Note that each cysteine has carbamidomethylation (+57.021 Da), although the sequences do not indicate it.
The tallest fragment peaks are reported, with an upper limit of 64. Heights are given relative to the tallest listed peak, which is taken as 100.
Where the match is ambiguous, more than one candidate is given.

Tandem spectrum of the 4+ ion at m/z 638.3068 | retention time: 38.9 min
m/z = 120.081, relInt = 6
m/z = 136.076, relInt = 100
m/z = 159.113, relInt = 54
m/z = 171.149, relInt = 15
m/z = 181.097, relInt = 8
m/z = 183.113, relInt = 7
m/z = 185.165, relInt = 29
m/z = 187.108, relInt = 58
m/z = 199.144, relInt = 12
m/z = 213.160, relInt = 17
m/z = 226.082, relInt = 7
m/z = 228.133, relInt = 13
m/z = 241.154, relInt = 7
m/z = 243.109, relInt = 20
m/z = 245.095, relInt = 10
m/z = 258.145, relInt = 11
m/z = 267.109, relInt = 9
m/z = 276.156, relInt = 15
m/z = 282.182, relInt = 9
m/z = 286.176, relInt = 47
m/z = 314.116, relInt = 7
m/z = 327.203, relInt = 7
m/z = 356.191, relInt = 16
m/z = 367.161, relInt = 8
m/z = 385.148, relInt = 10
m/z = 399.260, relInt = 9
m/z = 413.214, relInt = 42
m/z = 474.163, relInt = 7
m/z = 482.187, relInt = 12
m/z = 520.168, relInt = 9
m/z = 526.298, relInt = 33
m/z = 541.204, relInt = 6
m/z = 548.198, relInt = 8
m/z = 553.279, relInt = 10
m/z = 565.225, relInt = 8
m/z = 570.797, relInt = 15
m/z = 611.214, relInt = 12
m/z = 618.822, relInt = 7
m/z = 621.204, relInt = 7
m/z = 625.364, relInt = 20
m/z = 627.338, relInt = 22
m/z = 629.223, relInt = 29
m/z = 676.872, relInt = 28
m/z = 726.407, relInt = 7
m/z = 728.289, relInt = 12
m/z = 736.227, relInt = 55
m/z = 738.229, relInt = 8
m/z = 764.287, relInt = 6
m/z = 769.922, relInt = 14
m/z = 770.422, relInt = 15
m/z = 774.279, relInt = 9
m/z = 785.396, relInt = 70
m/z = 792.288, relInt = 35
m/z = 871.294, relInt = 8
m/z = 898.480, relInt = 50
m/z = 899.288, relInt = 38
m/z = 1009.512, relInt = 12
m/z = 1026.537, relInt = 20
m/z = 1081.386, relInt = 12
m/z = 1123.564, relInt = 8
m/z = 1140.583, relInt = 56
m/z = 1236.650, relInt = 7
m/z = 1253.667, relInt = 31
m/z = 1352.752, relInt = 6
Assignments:
imm. Y: 136.076
int SV-CO: 159.113
int VV-CO: 171.149
int VL-CO: 185.165
int SV: 187.108
int VV: 199.144
int VL: 213.160
int LN: 228.133
int NQ: 243.109
y2-H2O: 258.145
int HE: 267.109
y2: 276.156
int SVV: 286.176
int VLN: 327.203
int LNQ: 356.191
int LSVV: 399.260
y3: 413.214
int P(+15.99)CAE: 474.163
y4: 526.298
y9 2+: 570.797
y10-NH3 2+: 618.822
b5: 621.204
y5: 625.364
y10 2+: 627.338
y11 2+: 676.872
y12 2+: 726.407
b6: 736.227
y13 2+: 769.922
y13 2+ isotope: 770.422
y6: 785.396
a7: 871.294
y7: 898.480
b7: 899.288
y8-NH3: 1009.512
y8: 1026.537
b9-H2O: 1081.386
y9-NH3: 1123.564
y9: 1140.583
y10-NH3: 1236.650
y10: 1253.667
Proposed sequence: M(+15.99)P(+15.99)CAEDYLSVVLNQLCVLHEK [0.60]
Measured neutral mass: 2549.198 Da

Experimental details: organism=Homo sapiens. The sample: material: cord blood serum; clinical group: HLA-conferred type 1 diabetes risk; time: birth. Digested with trypsin. Spectra were acquired by HCD fragmentation; the instrument was Q Exactive HF.